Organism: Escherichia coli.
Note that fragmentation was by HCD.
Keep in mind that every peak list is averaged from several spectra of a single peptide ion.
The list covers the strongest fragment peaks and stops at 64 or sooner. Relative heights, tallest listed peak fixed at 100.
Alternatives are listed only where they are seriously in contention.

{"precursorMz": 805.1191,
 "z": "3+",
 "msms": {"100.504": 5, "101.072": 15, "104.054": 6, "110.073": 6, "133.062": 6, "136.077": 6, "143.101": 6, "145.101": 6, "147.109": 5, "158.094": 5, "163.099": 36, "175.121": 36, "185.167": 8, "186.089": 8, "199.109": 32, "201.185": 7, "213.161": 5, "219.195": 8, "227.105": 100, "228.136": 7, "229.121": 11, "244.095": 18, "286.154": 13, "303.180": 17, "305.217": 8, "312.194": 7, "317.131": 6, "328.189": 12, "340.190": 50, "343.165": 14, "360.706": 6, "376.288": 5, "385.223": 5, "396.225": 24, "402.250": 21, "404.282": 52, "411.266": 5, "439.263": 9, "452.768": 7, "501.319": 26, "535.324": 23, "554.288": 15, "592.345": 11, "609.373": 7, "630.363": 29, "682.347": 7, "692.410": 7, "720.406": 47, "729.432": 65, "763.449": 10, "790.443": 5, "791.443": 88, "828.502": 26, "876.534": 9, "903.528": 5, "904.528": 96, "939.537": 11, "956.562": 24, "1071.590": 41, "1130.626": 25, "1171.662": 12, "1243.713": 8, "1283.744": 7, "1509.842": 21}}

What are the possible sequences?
{"[iTRAQ8plex]-VMGQALPELVDQVVEVVQR": 0.99}

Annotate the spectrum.
175.121	y1
303.180	y2
402.250	y3
501.319	y4
630.363	y5
729.432	y6
828.502	y7
956.562	y8
1071.590	y9
1283.744	y11
1509.842	y13
404.282	b1
535.324	b2
592.345	b3
720.406	b4
791.443	b5
904.528	b6
1130.626	b8
1243.713	b9
158.094	y1-NH3
286.154	y2-NH3
385.223	y3-NH3
939.537	y8-NH3
376.288	a1
692.410	a4
763.449	a5
876.534	a6
185.167	internal LV-CO
186.089	internal GQ
199.109	internal PE-CO
213.161	internal LV
227.105	internal PE
228.136	internal QV
229.121	internal VE
244.095	internal DQ
317.131	internal MGQ
328.189	internal LVD
340.190	internal LPE
343.165	internal VDQ
439.263	internal PELV
554.288	internal PELVD
682.347	internal PELVDQ
101.072	imm(Q)
104.054	imm(M)
305.217	tag ion

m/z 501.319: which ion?
Peak at m/z 501.319, assigned y4: the last 4 residues (VVQR), charge 1+.